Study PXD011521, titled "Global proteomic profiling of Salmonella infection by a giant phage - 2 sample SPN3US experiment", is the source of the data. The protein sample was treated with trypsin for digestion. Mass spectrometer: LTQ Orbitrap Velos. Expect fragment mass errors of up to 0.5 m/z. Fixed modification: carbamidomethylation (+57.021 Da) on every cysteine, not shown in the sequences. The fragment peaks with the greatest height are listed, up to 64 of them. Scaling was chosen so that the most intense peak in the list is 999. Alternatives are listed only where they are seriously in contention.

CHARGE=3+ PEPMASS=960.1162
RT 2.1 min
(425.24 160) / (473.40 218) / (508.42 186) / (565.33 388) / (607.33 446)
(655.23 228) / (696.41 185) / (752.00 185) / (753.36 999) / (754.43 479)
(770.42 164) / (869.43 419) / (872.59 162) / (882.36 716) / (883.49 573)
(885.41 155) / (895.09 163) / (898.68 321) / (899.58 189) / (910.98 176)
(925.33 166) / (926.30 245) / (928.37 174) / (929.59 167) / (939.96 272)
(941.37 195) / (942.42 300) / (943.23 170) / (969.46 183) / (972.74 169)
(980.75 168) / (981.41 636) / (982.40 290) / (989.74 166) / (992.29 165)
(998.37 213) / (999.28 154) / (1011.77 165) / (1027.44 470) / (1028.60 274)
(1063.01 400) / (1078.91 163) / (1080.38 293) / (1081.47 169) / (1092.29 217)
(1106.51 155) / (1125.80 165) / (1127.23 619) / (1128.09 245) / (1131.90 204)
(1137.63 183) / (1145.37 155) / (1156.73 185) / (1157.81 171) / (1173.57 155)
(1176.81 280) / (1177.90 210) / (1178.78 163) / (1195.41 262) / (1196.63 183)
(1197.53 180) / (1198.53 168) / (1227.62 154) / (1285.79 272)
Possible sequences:
- (+26)-EGVITVEDGTGLEDELDVVEGMQFDR - high
Calculated monoisotopic mass: 2877.3226 Da
Precursor error: +1.4 ppm
Bonds covered: 12 of 25
Neutral mass: 2877.327 Da
Labelled peaks:
  425.24 b4+
  565.33 y4+
  607.33 b6-H2O+
  696.41 y5+
  753.36 y6+
  869.43 b8+
  882.36 y7+
  926.30 b9+ or y16++
  981.41 y8+
  982.40 y8+ iso1
  1027.44 b10+
  1028.60 b10+ iso1
  1063.01 y19++
  1080.38 y9+
  1081.47 y9+ iso1
  1092.29 b21++
  1127.23 y20++
  1195.41 y10+
  1227.62 y22++